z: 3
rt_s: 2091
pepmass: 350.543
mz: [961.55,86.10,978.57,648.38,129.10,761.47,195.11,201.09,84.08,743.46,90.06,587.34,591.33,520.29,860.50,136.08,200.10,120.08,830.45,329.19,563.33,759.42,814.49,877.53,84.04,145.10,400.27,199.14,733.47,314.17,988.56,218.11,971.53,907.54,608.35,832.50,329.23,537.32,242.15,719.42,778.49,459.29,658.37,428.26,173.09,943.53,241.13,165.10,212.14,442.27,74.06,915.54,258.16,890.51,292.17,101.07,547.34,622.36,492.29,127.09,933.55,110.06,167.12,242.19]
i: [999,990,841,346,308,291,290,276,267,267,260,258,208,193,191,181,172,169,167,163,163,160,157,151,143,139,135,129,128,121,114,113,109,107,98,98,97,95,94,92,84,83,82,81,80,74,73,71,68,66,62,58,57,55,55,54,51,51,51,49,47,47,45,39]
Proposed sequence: ATRVYKLQA (confidence 0.99)
Bond coverage: 8 of 8
Organism: Tenebrio molitor
Observed mass: 1048.607 Da
Order taken from the database: none
Peaks accounted for: {"imm T": 74.06, "imm Q-NH3": 84.04, "imm K-NH3": 84.08, "imm L/I": 86.10, "y1": 90.06, "imm Q": 101.07, "imm Y": 136.08, "a2": 145.10, "b3++": 165.10, "b2": 173.09, "y2-H2O": 200.10, "y2-NH3": 201.09, "y2": 218.11, "int. LQ": 242.15, "int. KL": 242.19, "int. TR": 258.16, "int. YK": 292.17, "y3-NH3": 314.17, "b3": 329.19, "a4": 400.27, "b4": 428.26, "y4-NH3": 442.27, "y4": 459.29, "int. TRVY": 520.29, "int. RVYK": 547.34, "a5": 563.33, "b5": 591.33, "y5": 622.36, "b6": 719.42, "b7-H2O": 814.49, "b7": 832.50, "y7-NH3": 860.50, "y7": 877.53, "y8-NH3": 961.55, "y8": 978.57}

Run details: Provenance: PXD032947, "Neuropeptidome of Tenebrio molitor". Sample origin: Tenebrio molitor. Digestion protocol: none (no protease). The spectra were recorded on Q Exactive.